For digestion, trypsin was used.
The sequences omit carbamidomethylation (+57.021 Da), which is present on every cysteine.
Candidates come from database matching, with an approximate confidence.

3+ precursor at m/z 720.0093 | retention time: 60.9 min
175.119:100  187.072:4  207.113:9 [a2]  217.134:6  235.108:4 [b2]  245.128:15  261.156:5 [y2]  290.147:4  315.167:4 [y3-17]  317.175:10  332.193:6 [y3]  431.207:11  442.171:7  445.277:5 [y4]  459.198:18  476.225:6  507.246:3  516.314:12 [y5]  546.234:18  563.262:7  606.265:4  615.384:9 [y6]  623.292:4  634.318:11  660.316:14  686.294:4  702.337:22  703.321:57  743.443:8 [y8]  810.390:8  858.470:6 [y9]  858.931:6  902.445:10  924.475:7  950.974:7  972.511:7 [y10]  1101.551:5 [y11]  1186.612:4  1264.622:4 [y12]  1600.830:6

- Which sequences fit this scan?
  AYTTAAEWYENDGAVALANK (confidence 0.99)